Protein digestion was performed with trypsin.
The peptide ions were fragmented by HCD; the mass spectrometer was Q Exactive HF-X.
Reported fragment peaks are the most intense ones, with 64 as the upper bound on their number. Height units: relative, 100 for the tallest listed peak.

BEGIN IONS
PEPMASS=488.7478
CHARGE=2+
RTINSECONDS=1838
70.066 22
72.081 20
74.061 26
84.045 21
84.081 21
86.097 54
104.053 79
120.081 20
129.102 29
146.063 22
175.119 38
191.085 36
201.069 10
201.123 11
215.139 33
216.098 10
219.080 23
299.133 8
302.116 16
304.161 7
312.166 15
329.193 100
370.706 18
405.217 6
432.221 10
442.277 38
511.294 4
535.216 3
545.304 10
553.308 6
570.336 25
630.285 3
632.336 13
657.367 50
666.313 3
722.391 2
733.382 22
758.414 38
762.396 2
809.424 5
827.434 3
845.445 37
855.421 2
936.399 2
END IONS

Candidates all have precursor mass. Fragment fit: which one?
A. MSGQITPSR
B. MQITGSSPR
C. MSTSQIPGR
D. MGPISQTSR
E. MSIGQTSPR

Result: C, MSTSQIPGR. The b and y ion matches total 4 for A, 2 for B, 9 for C, 2 for D and 4 for E.

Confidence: 0.99
Interpreted peaks:
- 175.119: y1+ +R
- 329.193: y3+ +PG
- 442.277: y4+ +I
- 570.336: y5+ +Q
- 657.367: y6+ +S
- 758.414: y7+ +T
- 845.445: y8+ +S
- 219.080: b2+ +MS
- 535.216: b5+ +TSQ
- 312.166: y3-NH3+
- 553.308: y5-NH3+
- 370.706: y7-H2O++
- 827.434: y8-H2O+
- 201.069: b2-H2O+
- 302.116: b3-H2O+
- 630.285: b6-H2O+
- 191.085: a2+
- 216.098: int SQ
- 70.066: imm. P
- 74.061: imm. T
- 84.045: imm. Q-NH3
- 86.097: imm. L/I
- 104.053: imm. M